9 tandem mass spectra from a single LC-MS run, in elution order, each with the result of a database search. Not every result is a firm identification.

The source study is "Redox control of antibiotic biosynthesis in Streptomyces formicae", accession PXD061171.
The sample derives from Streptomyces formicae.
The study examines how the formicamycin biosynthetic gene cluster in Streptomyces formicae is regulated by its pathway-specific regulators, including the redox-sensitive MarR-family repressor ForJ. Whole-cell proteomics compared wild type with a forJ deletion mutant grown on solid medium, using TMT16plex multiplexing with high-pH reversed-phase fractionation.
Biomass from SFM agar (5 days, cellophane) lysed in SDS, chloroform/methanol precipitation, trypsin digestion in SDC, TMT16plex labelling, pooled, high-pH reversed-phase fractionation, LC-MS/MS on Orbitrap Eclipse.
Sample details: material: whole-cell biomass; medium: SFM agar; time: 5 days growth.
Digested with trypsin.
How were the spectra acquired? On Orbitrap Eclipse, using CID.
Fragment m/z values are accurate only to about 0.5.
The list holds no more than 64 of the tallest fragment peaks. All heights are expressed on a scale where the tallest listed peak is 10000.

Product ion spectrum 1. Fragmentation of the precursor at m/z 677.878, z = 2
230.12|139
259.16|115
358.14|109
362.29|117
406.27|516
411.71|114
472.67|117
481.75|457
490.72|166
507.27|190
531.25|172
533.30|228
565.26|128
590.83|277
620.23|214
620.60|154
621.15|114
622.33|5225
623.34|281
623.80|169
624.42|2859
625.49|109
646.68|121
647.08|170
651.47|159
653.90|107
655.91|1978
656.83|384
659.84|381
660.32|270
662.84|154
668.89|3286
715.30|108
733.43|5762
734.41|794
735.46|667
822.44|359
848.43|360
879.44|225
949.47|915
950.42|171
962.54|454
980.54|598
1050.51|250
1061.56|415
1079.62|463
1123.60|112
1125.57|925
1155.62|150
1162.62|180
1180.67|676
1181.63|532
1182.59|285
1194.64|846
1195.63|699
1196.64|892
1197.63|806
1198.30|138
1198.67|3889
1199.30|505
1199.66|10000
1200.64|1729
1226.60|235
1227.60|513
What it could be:
#1 (tmtpro)-TTDLSGTVTR, probability 99%
Formula: C50[13C]7H100N14[15N]2O21; Calculated monoisotopic mass: 1353.7424 Da; Backbone bonds with an ion: 9 of 9; Stretches of unproven order: none
Interpreted peaks:
230.12|139 <unassigned>
259.16|115 <unassigned>
358.14|109 <unassigned>
362.29|117 <unassigned>
406.27|516 <b1>
411.71|114 <unassigned>
472.67|117 <unassigned>
481.75|457 <unassigned>
490.72|166 <unassigned>
507.27|190 <unassigned>
531.25|172 <unassigned>
533.30|228 <y5>
565.26|128 <unassigned>
590.83|277 <unassigned>
620.23|214 <y6>
620.60|154 <unassigned>
621.15|114 <unassigned>
622.33|5225 <b3>
623.34|281 <b3 iso1>
623.80|169 <unassigned>
624.42|2859 <unassigned>
625.49|109 <unassigned>
646.68|121 <unassigned>
647.08|170 <unassigned>
651.47|159 <unassigned>
653.90|107 <unassigned>
655.91|1978 <unassigned>
656.83|384 <unassigned>
659.84|381 <unassigned>
660.32|270 <unassigned>
662.84|154 <unassigned>
668.89|3286 <p-H2O++>
715.30|108 <unassigned>
733.43|5762 <y7>
734.41|794 <y7 iso1>
735.46|667 <b4>
822.44|359 <b5>
848.43|360 <y8>
879.44|225 <b6>
949.47|915 <y9>
950.42|171 <y9 iso1>
962.54|454 <b7-H2O>
980.54|598 <b7>
1050.51|250 <unassigned>
1061.56|415 <b8-H2O>
1079.62|463 <b8>
1123.60|112 <unassigned>
1125.57|925 <unassigned>
1155.62|150 <unassigned>
1162.62|180 <unassigned>
1180.67|676 <b9>
1181.63|532 <b9 iso1>
1182.59|285 <unassigned>
1194.64|846 <unassigned>
1195.63|699 <unassigned>
1196.64|892 <unassigned>
1197.63|806 <unassigned>
1198.30|138 <unassigned>
1198.67|3889 <unassigned>
1199.30|505 <unassigned>
1199.66|10000 <unassigned>
1200.64|1729 <unassigned>
1226.60|235 <unassigned>
1227.60|513 <unassigned>

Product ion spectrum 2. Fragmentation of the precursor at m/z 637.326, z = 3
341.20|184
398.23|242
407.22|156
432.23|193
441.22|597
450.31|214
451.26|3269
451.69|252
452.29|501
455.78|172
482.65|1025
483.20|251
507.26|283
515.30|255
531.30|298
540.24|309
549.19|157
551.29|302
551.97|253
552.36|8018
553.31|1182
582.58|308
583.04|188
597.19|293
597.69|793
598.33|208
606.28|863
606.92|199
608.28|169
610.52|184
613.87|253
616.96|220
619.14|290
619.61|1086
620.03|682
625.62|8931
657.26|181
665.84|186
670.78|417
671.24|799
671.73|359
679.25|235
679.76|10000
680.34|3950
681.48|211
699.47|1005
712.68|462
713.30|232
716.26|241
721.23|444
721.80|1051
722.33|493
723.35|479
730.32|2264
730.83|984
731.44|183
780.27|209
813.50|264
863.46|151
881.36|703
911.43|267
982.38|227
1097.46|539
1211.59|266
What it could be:
#1 (tmtpro)-SDESGTTDNFTK(tmtpro), probability 99%
Formula: C68[13C]14H130N16[15N]4O31; Calculated monoisotopic mass: 1908.9562 Da; Backbone bonds with an ion: 8 of 11; Stretches of unproven order: S1-D2, E3-G5
Interpreted peaks:
341.20|184 <unassigned>
398.23|242 <unassigned>
407.22|156 <unassigned>
432.23|193 <unassigned>
441.22|597 <b6++>
450.31|214 <unassigned>
451.26|3269 <y1>
451.69|252 <unassigned>
452.29|501 <unassigned>
455.78|172 <unassigned>
482.65|1025 <b7-H2O++>
483.20|251 <unassigned>
507.26|283 <b2>
515.30|255 <y6++>
531.30|298 <unassigned>
540.24|309 <b8-H2O++>
549.19|157 <unassigned>
551.29|302 <unassigned>
551.97|253 <unassigned>
552.36|8018 <y2>
553.31|1182 <y2 iso1>
582.58|308 <unassigned>
583.04|188 <unassigned>
597.19|293 <unassigned>
597.69|793 <unassigned>
598.33|208 <unassigned>
606.28|863 <b9++>
606.92|199 <unassigned>
608.28|169 <unassigned>
610.52|184 <unassigned>
613.87|253 <unassigned>
616.96|220 <unassigned>
619.14|290 <unassigned>
619.61|1086 <unassigned>
620.03|682 <unassigned>
625.62|8931 <unassigned>
657.26|181 <unassigned>
665.84|186 <unassigned>
670.78|417 <b10-H2O++>
671.24|799 <unassigned>
671.73|359 <unassigned>
679.25|235 <unassigned>
679.76|10000 <b10++>
680.34|3950 <unassigned>
681.48|211 <unassigned>
699.47|1005 <y3>
712.68|462 <unassigned>
713.30|232 <unassigned>
716.26|241 <unassigned>
721.23|444 <unassigned>
721.80|1051 <b11-H2O++ or b11-NH3++>
722.33|493 <unassigned>
723.35|479 <unassigned>
730.32|2264 <b11++>
730.83|984 <unassigned>
731.44|183 <unassigned>
780.27|209 <b5>
813.50|264 <y4>
863.46|151 <unassigned>
881.36|703 <b6>
911.43|267 <y5-NH3>
982.38|227 <b7>
1097.46|539 <b8>
1211.59|266 <b9>

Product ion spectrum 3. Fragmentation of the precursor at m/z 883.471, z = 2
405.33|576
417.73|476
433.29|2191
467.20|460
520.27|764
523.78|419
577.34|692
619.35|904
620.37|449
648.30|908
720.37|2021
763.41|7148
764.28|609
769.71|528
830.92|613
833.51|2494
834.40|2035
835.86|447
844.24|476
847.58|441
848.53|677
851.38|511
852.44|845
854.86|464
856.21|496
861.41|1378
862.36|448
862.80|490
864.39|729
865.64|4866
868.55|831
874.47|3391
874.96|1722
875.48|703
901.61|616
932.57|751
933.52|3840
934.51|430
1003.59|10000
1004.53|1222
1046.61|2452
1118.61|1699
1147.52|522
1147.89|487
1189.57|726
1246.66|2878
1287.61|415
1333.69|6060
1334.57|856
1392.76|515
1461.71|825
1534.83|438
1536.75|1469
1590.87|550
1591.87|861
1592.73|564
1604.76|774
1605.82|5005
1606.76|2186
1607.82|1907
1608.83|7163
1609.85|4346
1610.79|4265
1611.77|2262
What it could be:
#1 (tmtpro)-QSGADAVITSASAAGR, probability 99%
Formula: C66[13C]7H125N21[15N]2O27; Calculated monoisotopic mass: 1764.9291 Da; Backbone bonds with an ion: 12 of 15; Stretches of unproven order: S10-S12
Interpreted peaks:
405.33|576 <a1>
417.73|476 <unassigned>
433.29|2191 <b1>
467.20|460 <unassigned>
520.27|764 <b2>
523.78|419 <unassigned>
577.34|692 <b3>
619.35|904 <y7>
620.37|449 <unassigned>
648.30|908 <b4>
720.37|2021 <y8>
763.41|7148 <b5>
764.28|609 <b5 iso1>
769.71|528 <unassigned>
830.92|613 <unassigned>
833.51|2494 <y9>
834.40|2035 <b6>
835.86|447 <unassigned>
844.24|476 <unassigned>
847.58|441 <unassigned>
848.53|677 <unassigned>
851.38|511 <unassigned>
852.44|845 <unassigned>
854.86|464 <unassigned>
856.21|496 <unassigned>
861.41|1378 <unassigned>
862.36|448 <unassigned>
862.80|490 <unassigned>
864.39|729 <unassigned>
865.64|4866 <unassigned>
868.55|831 <unassigned>
874.47|3391 <p-H2O++>
874.96|1722 <unassigned>
875.48|703 <unassigned>
901.61|616 <unassigned>
932.57|751 <y10>
933.52|3840 <b7>
934.51|430 <b7 iso1>
1003.59|10000 <y11>
1004.53|1222 <y11 iso1>
1046.61|2452 <b8>
1118.61|1699 <y12>
1147.52|522 <b9>
1147.89|487 <unassigned>
1189.57|726 <y13>
1246.66|2878 <y14>
1287.61|415 <b11-H2O>
1333.69|6060 <y15>
1334.57|856 <y15 iso1>
1392.76|515 <b12>
1461.71|825 <unassigned>
1534.83|438 <b14>
1536.75|1469 <unassigned>
1590.87|550 <unassigned>
1591.87|861 <b15>
1592.73|564 <b15 iso1>
1604.76|774 <unassigned>
1605.82|5005 <unassigned>
1606.76|2186 <unassigned>
1607.82|1907 <unassigned>
1608.83|7163 <unassigned>
1609.85|4346 <unassigned>
1610.79|4265 <unassigned>
1611.77|2262 <unassigned>

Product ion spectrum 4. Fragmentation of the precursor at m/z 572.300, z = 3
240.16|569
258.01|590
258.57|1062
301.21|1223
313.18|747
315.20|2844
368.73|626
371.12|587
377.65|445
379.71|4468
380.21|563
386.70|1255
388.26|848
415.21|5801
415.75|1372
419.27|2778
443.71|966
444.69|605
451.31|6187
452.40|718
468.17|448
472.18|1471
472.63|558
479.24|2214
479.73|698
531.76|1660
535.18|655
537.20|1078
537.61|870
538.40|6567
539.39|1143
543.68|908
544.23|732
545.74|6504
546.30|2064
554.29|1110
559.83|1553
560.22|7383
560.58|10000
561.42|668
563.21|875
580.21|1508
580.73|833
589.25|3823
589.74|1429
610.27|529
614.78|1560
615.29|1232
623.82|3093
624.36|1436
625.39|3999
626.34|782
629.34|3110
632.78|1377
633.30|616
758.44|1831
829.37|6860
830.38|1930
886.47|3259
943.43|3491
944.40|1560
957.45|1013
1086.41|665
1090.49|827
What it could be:
#1 (tmtpro)-NPLEQPDWQQR, probability 90%
Formula: C69[13C]7H116N20[15N]2O23; Calculated monoisotopic mass: 1713.8759 Da; Backbone bonds with an ion: 4 of 10; Stretches of unproven order: P2-L3, P6-R11
Interpreted peaks:
240.16|569 <unassigned>
258.01|590 <unassigned>
258.57|1062 <unassigned>
301.21|1223 <unassigned>
313.18|747 <unassigned>
315.20|2844 <b3++>
368.73|626 <unassigned>
371.12|587 <unassigned>
377.65|445 <unassigned>
379.71|4468 <b4++>
380.21|563 <unassigned>
386.70|1255 <unassigned>
388.26|848 <unassigned>
415.21|5801 <y6++>
415.75|1372 <unassigned>
419.27|2778 <b1>
443.71|966 <b5++>
444.69|605 <unassigned>
451.31|6187 <unassigned>
452.40|718 <unassigned>
468.17|448 <unassigned>
472.18|1471 <unassigned>
472.63|558 <unassigned>
479.24|2214 <y7++>
479.73|698 <unassigned>
531.76|1660 <unassigned>
535.18|655 <unassigned>
537.20|1078 <unassigned>
537.61|870 <unassigned>
538.40|6567 <unassigned>
539.39|1143 <unassigned>
543.68|908 <y8++>
544.23|732 <unassigned>
545.74|6504 <unassigned>
546.30|2064 <unassigned>
554.29|1110 <unassigned>
559.83|1553 <unassigned>
560.22|7383 <unassigned>
560.58|10000 <unassigned>
561.42|668 <unassigned>
563.21|875 <unassigned>
580.21|1508 <unassigned>
580.73|833 <unassigned>
589.25|3823 <unassigned>
589.74|1429 <unassigned>
610.27|529 <unassigned>
614.78|1560 <unassigned>
615.29|1232 <unassigned>
623.82|3093 <unassigned>
624.36|1436 <unassigned>
625.39|3999 <unassigned>
626.34|782 <unassigned>
629.34|3110 <b3>
632.78|1377 <unassigned>
633.30|616 <unassigned>
758.44|1831 <b4>
829.37|6860 <y6>
830.38|1930 <y6 iso1>
886.47|3259 <b5>
943.43|3491 <unassigned>
944.40|1560 <unassigned>
957.45|1013 <y7>
1086.41|665 <y8>
1090.49|827 <unassigned>

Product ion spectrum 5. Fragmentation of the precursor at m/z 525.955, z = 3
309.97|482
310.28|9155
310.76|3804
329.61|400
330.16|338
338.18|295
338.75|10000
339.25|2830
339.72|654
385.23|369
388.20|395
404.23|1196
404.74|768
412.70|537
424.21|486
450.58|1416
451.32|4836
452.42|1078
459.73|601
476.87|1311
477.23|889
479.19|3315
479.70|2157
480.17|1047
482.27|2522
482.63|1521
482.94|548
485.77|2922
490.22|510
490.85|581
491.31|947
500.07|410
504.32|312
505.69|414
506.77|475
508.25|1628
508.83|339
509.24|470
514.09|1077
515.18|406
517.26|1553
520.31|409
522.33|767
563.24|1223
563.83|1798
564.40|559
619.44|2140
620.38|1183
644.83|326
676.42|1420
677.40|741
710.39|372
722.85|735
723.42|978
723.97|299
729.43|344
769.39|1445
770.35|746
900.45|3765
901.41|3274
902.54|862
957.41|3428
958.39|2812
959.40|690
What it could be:
#1 (tmtpro)-YDWMGPAK(tmtpro), probability 99%
Formula: C61[13C]14H112N12[15N]4O18S; Calculated monoisotopic mass: 1574.8412 Da; Backbone bonds with an ion: 5 of 7; Stretches of unproven order: Y1-W3
Interpreted peaks:
309.97|482 <unassigned>
310.28|9155 <y3++>
310.76|3804 <unassigned>
329.61|400 <unassigned>
330.16|338 <unassigned>
338.18|295 <unassigned>
338.75|10000 <y4++>
339.25|2830 <unassigned>
339.72|654 <unassigned>
385.23|369 <unassigned>
388.20|395 <unassigned>
404.23|1196 <y5++>
404.74|768 <unassigned>
412.70|537 <unassigned>
424.21|486 <unassigned>
450.58|1416 <b4++>
451.32|4836 <y1>
452.42|1078 <y1 iso1>
459.73|601 <unassigned>
476.87|1311 <unassigned>
477.23|889 <unassigned>
479.19|3315 <b5++>
479.70|2157 <unassigned>
480.17|1047 <unassigned>
482.27|2522 <unassigned>
482.63|1521 <unassigned>
482.94|548 <unassigned>
485.77|2922 <unassigned>
490.22|510 <unassigned>
490.85|581 <unassigned>
491.31|947 <unassigned>
500.07|410 <unassigned>
504.32|312 <y2-H2O>
505.69|414 <unassigned>
506.77|475 <unassigned>
508.25|1628 <unassigned>
508.83|339 <unassigned>
509.24|470 <unassigned>
514.09|1077 <unassigned>
515.18|406 <unassigned>
517.26|1553 <unassigned>
520.31|409 <unassigned>
522.33|767 <y2>
563.24|1223 <b7++>
563.83|1798 <unassigned>
564.40|559 <unassigned>
619.44|2140 <y3>
620.38|1183 <unassigned>
644.83|326 <unassigned>
676.42|1420 <y4>
677.40|741 <y4 iso1>
710.39|372 <unassigned>
722.85|735 <unassigned>
723.42|978 <unassigned>
723.97|299 <unassigned>
729.43|344 <unassigned>
769.39|1445 <b3>
770.35|746 <b3 iso1>
900.45|3765 <b4>
901.41|3274 <unassigned>
902.54|862 <unassigned>
957.41|3428 <b5>
958.39|2812 <unassigned>
959.40|690 <unassigned>

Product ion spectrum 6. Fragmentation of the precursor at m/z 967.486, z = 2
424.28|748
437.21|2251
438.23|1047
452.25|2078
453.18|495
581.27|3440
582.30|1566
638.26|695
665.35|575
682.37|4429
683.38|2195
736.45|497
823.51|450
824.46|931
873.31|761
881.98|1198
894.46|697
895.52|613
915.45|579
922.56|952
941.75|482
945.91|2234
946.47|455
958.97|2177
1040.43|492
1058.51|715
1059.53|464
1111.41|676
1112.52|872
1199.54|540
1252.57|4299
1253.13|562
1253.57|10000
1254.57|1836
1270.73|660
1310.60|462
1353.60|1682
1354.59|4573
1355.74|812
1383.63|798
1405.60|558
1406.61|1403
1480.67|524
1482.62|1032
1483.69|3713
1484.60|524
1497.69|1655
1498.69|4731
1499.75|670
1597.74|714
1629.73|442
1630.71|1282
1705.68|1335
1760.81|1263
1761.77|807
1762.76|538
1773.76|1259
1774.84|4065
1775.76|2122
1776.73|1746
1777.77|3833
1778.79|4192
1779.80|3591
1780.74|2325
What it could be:
#1 (tmtpro)-FETPC(cam)TASALDVYR, probability 99%
Formula: C79[13C]7H133N19[15N]2O27S; Calculated monoisotopic mass: 1932.9576 Da; Backbone bonds with an ion: 8 of 13; Stretches of unproven order: P4-T6, L10-D11, V12-R14
Interpreted peaks:
424.28|748 <a1>
437.21|2251 <y3>
438.23|1047 <unassigned>
452.25|2078 <b1>
453.18|495 <b1 iso1>
581.27|3440 <b2>
582.30|1566 <b2 iso1>
638.26|695 <unassigned>
665.35|575 <y5>
682.37|4429 <b3>
683.38|2195 <b3 iso1>
736.45|497 <y6>
823.51|450 <y7>
824.46|931 <unassigned>
873.31|761 <unassigned>
881.98|1198 <unassigned>
894.46|697 <y8>
895.52|613 <unassigned>
915.45|579 <unassigned>
922.56|952 <unassigned>
941.75|482 <unassigned>
945.91|2234 <unassigned>
946.47|455 <unassigned>
958.97|2177 <unassigned>
1040.43|492 <b6>
1058.51|715 <unassigned>
1059.53|464 <unassigned>
1111.41|676 <b7>
1112.52|872 <unassigned>
1199.54|540 <unassigned>
1252.57|4299 <y11>
1253.13|562 <unassigned>
1253.57|10000 <unassigned>
1254.57|1836 <unassigned>
1270.73|660 <unassigned>
1310.60|462 <unassigned>
1353.60|1682 <y12>
1354.59|4573 <unassigned>
1355.74|812 <unassigned>
1383.63|798 <unassigned>
1405.60|558 <unassigned>
1406.61|1403 <unassigned>
1480.67|524 <b11-NH3>
1482.62|1032 <y13>
1483.69|3713 <unassigned>
1484.60|524 <unassigned>
1497.69|1655 <b11>
1498.69|4731 <unassigned>
1499.75|670 <unassigned>
1597.74|714 <unassigned>
1629.73|442 <unassigned>
1630.71|1282 <unassigned>
1705.68|1335 <unassigned>
1760.81|1263 <unassigned>
1761.77|807 <unassigned>
1762.76|538 <unassigned>
1773.76|1259 <unassigned>
1774.84|4065 <unassigned>
1775.76|2122 <unassigned>
1776.73|1746 <unassigned>
1777.77|3833 <unassigned>
1778.79|4192 <unassigned>
1779.80|3591 <unassigned>
1780.74|2325 <unassigned>

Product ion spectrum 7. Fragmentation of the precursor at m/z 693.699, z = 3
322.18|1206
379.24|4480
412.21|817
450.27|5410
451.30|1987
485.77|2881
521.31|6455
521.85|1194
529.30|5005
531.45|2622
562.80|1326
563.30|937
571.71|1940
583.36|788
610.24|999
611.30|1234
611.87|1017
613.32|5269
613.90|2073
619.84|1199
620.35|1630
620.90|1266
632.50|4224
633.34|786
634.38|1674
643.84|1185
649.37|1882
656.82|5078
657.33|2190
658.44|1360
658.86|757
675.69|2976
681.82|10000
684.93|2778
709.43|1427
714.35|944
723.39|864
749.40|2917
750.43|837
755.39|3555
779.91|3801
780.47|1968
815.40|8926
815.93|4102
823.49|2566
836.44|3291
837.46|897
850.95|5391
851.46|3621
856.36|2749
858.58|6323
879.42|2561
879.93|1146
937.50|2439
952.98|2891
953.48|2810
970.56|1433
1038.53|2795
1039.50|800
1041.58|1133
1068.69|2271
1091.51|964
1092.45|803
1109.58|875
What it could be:
#1 (tmtpro)-AAYVGGFATTSDLAAGFR, probability 99%
Formula: C88[13C]7H144N22[15N]2O28; Calculated monoisotopic mass: 2078.0757 Da; Backbone bonds with an ion: 13 of 17; Stretches of unproven order: A1-V4
Interpreted peaks:
322.18|1206 <y2>
379.24|4480 <y3>
412.21|817 <unassigned>
450.27|5410 <y4>
451.30|1987 <y4 iso1>
485.77|2881 <unassigned>
521.31|6455 <y5>
521.85|1194 <unassigned>
529.30|5005 <unassigned>
531.45|2622 <unassigned>
562.80|1326 <b9-H2O++>
563.30|937 <unassigned>
571.71|1940 <unassigned>
583.36|788 <unassigned>
610.24|999 <unassigned>
611.30|1234 <unassigned>
611.87|1017 <unassigned>
613.32|5269 <b10-H2O++>
613.90|2073 <unassigned>
619.84|1199 <unassigned>
620.35|1630 <unassigned>
620.90|1266 <unassigned>
632.50|4224 <unassigned>
633.34|786 <unassigned>
634.38|1674 <y6>
643.84|1185 <unassigned>
649.37|1882 <unassigned>
656.82|5078 <unassigned>
657.33|2190 <unassigned>
658.44|1360 <unassigned>
658.86|757 <unassigned>
675.69|2976 <unassigned>
681.82|10000 <unassigned>
684.93|2778 <unassigned>
709.43|1427 <b4>
714.35|944 <b12-H2O++>
723.39|864 <b12++>
749.40|2917 <y7>
750.43|837 <y7 iso1>
755.39|3555 <unassigned>
779.91|3801 <b13++>
780.47|1968 <unassigned>
815.40|8926 <b14++>
815.93|4102 <unassigned>
823.49|2566 <b6>
836.44|3291 <y8>
837.46|897 <y8 iso1>
850.95|5391 <b15++>
851.46|3621 <unassigned>
856.36|2749 <unassigned>
858.58|6323 <unassigned>
879.42|2561 <b16++>
879.93|1146 <unassigned>
937.50|2439 <y9>
952.98|2891 <b17++>
953.48|2810 <unassigned>
970.56|1433 <b7>
1038.53|2795 <y10>
1039.50|800 <y10 iso1>
1041.58|1133 <b8>
1068.69|2271 <unassigned>
1091.51|964 <unassigned>
1092.45|803 <unassigned>
1109.58|875 <y11>

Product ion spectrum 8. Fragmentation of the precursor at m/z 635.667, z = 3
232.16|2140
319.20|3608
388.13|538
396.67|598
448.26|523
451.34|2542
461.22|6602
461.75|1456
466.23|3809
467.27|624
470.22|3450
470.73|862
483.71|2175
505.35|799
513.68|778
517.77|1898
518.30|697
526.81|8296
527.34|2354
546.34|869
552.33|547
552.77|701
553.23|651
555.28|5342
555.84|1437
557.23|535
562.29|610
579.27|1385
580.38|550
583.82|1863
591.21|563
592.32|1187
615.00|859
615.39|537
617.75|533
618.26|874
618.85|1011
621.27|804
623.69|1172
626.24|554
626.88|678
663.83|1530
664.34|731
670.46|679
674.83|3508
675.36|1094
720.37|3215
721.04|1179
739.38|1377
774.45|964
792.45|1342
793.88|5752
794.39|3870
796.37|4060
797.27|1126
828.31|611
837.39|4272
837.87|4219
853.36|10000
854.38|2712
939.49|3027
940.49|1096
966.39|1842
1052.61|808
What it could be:
#1 (tmtpro)-SLEGTFLGGC(cam)LFSGR, probability 65%
#2 (tmtpro)-SLEGTFLGGC(cam)IFSGR, probability 30%
Interpreted peaks (best match):
232.16|2140 <y2>
319.20|3608 <y3>
388.13|538 <unassigned>
396.67|598 <unassigned>
448.26|523 <y4-H2O>
451.34|2542 <unassigned>
461.22|6602 <unassigned>
461.75|1456 <unassigned>
466.23|3809 <y4>
467.27|624 <y4 iso1>
470.22|3450 <unassigned>
470.73|862 <unassigned>
483.71|2175 <y9++>
505.35|799 <b2>
513.68|778 <unassigned>
517.77|1898 <b7-H2O++>
518.30|697 <unassigned>
526.81|8296 <b7++>
527.34|2354 <unassigned>
546.34|869 <b8-H2O++>
552.33|547 <unassigned>
552.77|701 <unassigned>
553.23|651 <unassigned>
555.28|5342 <b8++>
555.84|1437 <unassigned>
557.23|535 <y10++>
562.29|610 <y5-NH3>
579.27|1385 <y5>
580.38|550 <y5 iso1>
583.82|1863 <b9++>
591.21|563 <unassigned>
592.32|1187 <unassigned>
615.00|859 <unassigned>
615.39|537 <unassigned>
617.75|533 <unassigned>
618.26|874 <unassigned>
618.85|1011 <unassigned>
621.27|804 <unassigned>
623.69|1172 <unassigned>
626.24|554 <unassigned>
626.88|678 <unassigned>
663.83|1530 <b10++>
664.34|731 <unassigned>
670.46|679 <unassigned>
674.83|3508 <unassigned>
675.36|1094 <unassigned>
720.37|3215 <b11++>
721.04|1179 <unassigned>
739.38|1377 <y6>
774.45|964 <b5-H2O>
792.45|1342 <b5>
793.88|5752 <b12++>
794.39|3870 <unassigned>
796.37|4060 <y7>
797.27|1126 <y7 iso1>
828.31|611 <unassigned>
837.39|4272 <b13++>
837.87|4219 <unassigned>
853.36|10000 <y8>
854.38|2712 <y8 iso1>
939.49|3027 <b6>
940.49|1096 <b6 iso1>
966.39|1842 <y9>
1052.61|808 <b7>

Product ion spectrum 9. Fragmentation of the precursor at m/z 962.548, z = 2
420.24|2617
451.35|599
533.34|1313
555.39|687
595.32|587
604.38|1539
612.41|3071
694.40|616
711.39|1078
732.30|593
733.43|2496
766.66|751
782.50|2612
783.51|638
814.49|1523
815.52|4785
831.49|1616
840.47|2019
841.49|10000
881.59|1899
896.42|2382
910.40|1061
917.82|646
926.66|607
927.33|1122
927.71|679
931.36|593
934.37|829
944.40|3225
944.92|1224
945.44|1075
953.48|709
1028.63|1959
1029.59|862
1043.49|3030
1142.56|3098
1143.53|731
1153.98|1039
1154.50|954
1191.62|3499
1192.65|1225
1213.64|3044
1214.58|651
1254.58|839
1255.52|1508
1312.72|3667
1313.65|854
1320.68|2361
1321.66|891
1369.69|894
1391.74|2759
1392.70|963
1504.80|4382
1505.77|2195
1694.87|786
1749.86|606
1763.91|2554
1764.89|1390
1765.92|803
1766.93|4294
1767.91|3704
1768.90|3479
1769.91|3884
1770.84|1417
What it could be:
#1 (tmtpro)-DLAEYFVAVGPGILR, probability 99%
Formula: C84[13C]7H143N19[15N]2O24; Calculated monoisotopic mass: 1923.0790 Da; Backbone bonds with an ion: 11 of 14; Stretches of unproven order: P11-L14
Interpreted peaks:
420.24|2617 <b1>
451.35|599 <unassigned>
533.34|1313 <b2>
555.39|687 <y5>
595.32|587 <y6-NH3>
604.38|1539 <b3>
612.41|3071 <y6>
694.40|616 <y7-NH3>
711.39|1078 <y7>
732.30|593 <unassigned>
733.43|2496 <b4>
766.66|751 <unassigned>
782.50|2612 <y8>
783.51|638 <y8 iso1>
814.49|1523 <unassigned>
815.52|4785 <unassigned>
831.49|1616 <unassigned>
840.47|2019 <unassigned>
841.49|10000 <unassigned>
881.59|1899 <y9>
896.42|2382 <b5>
910.40|1061 <unassigned>
917.82|646 <unassigned>
926.66|607 <unassigned>
927.33|1122 <unassigned>
927.71|679 <unassigned>
931.36|593 <unassigned>
934.37|829 <unassigned>
944.40|3225 <unassigned>
944.92|1224 <unassigned>
945.44|1075 <unassigned>
953.48|709 <p-H2O++>
1028.63|1959 <y10>
1029.59|862 <y10 iso1>
1043.49|3030 <b6>
1142.56|3098 <b7>
1143.53|731 <b7 iso1>
1153.98|1039 <unassigned>
1154.50|954 <unassigned>
1191.62|3499 <y11>
1192.65|1225 <y11 iso1>
1213.64|3044 <b8>
1214.58|651 <b8 iso1>
1254.58|839 <unassigned>
1255.52|1508 <unassigned>
1312.72|3667 <b9>
1313.65|854 <b9 iso1>
1320.68|2361 <y12>
1321.66|891 <y12 iso1>
1369.69|894 <b10>
1391.74|2759 <y13>
1392.70|963 <y13 iso1>
1504.80|4382 <y14>
1505.77|2195 <unassigned>
1694.87|786 <unassigned>
1749.86|606 <b14>
1763.91|2554 <unassigned>
1764.89|1390 <unassigned>
1765.92|803 <unassigned>
1766.93|4294 <unassigned>
1767.91|3704 <unassigned>
1768.90|3479 <unassigned>
1769.91|3884 <unassigned>
1770.84|1417 <unassigned>